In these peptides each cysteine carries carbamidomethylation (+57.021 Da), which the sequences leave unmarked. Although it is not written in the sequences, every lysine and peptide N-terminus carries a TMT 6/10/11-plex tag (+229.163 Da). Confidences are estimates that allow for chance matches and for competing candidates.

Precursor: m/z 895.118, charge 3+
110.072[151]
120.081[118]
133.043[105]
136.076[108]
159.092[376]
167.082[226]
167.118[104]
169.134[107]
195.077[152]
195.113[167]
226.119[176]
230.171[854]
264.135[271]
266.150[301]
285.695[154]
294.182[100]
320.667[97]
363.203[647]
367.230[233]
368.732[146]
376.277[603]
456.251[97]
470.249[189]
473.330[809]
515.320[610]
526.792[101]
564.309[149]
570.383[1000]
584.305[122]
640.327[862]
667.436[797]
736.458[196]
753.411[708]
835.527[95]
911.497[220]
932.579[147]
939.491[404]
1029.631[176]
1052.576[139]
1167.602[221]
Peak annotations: 110.072 (immonium H); 133.043 (immonium C(cam)); 159.092 (immonium W); 167.118 (int PP-CO); 195.113 (int PP); 230.171 (whole tag); 266.150 (int APP); 285.695 (y3(2+)); 294.182 (int PPV); 320.667 (b4(2+)); 367.230 (b1); 368.732 (y5-H3PO4(2+)); 376.277 (y1); 470.249 (b6(2+)); 473.330 (y2); 515.320 (y8-H3PO4(2+)); 526.792 (b7(2+)); 564.309 (y8(2+)); 570.383 (y3); 584.305 (b8(2+)); 640.327 (b4); 667.436 (y4); 736.458 (y5-H3PO4); 753.411 (b5); 835.527 (y6-H3PO4); 911.497 (a6); 932.579 (y7-H3PO4); 939.491 (b6); 1029.631 (y8-H3PO4); 1052.576 (b7); 1167.602 (b8)
Possible sequences:
1) HGTDLWLDSCAAPPVS(ph)PPPK: 99%
Chemical formula: C112[13C]8H186N27[15N]2O36PS
Matched intensity: 84%
Backbone bonds with an ion: 11 of 19
Taxon: Mus musculus
Measured neutral mass: 2682.332 Da

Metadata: The sample analysed here came from Mus musculus. Recorded for this sample: strain: C57BL/6J; material: pancreatic islets.